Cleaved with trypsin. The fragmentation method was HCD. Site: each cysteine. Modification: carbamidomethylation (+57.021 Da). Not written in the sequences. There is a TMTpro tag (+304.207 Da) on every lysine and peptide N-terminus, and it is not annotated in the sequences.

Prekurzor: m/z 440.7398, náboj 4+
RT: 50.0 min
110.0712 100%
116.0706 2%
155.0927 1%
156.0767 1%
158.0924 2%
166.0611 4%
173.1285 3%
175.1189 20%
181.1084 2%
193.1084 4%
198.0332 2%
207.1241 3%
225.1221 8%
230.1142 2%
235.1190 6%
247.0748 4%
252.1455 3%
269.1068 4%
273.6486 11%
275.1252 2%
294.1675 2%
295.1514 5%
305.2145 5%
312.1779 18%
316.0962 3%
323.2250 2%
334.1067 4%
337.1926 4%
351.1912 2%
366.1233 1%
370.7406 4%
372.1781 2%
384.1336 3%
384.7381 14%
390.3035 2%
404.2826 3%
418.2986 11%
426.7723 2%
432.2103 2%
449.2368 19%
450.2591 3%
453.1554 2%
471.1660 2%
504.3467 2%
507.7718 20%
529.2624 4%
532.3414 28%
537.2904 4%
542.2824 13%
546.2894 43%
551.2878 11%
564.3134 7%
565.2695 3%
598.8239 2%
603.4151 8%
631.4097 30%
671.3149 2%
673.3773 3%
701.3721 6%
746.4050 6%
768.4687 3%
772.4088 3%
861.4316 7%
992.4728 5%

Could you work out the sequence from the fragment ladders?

The precursor has m/z 440.7398 and charge 4+, which gives a neutral mass of 1758.930 Da.

y ladder, starting at 19.018 for water plus a proton, read from the C-terminus:
y1 175.1189: +156.1011 = R
y2 312.1779: +137.0590 = H
y3 449.2368: +137.0589 = H
y4 546.2894: +97.0526 = P
y6 746.4050: +200.1156 = a gap that may be L/I + S, or T + V (this step gives no order)
y7 861.4316: +115.0266 = D
y8 992.4728: +131.0412 = M
From the final y ion to the whole peptide (MH+): 767.46 = a stretch that the mass alone does not identify

Start at 1.007 (a proton) and follow the b series from the N-terminus:
b1 418.2986: +417.2913 = L/I with the terminal +304.21
b2 532.3414: +114.0428 = N
b3 631.4097: +99.0683 = V
b4 768.4687: +137.0590 = H

What the steps support is LNVHMD[gap 200.1156]PHHR; they leave the rest open. Mass does not tell L from I, so L stands for either.

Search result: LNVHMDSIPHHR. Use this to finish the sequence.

SI accounts for the 200.1156 gap (calc. 200.116).
Calculated mass 1758.927 Da; observed 1758.930 Da.

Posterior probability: 0.99
Annotation: {"110.0712": "Imm-H", "158.0924": "y1-17", "175.1189": "y1", "207.1241": "int(PH-28)", "225.1221": "y3(2+)", "235.1190": "int(PH)", "247.0748": "int(MD)", "269.1068": "int(HM)", "273.6486": "y4(2+)", "275.1252": "int(HH)", "294.1675": "y2-18", "295.1514": "y2-17", "305.2145": "intact tag", "312.1779": "y2", "316.0962": "int(MDS-18)", "334.1067": "int(MDS)", "372.1781": "int(PHH)", "384.1336": "int(HMD)", "384.7381": "b4(2+)", "390.3035": "a1", "418.2986": "b1", "432.2103": "y3-17", "449.2368": "y3", "450.2591": "b5(2+)", "471.1660": "int(HMDS)", "504.3467": "a2", "507.7718": "b6(2+)", "529.2624": "y4-17", "532.3414": "b2", "542.2824": "b7-18(2+)", "546.2894": "y4", "551.2878": "b7(2+)", "565.2695": "y9(2+)", "598.8239": "b8-18(2+)", "603.4151": "a3", "631.4097": "b3", "746.4050": "y6", "768.4687": "b4", "861.4316": "y7", "992.4728": "y8"}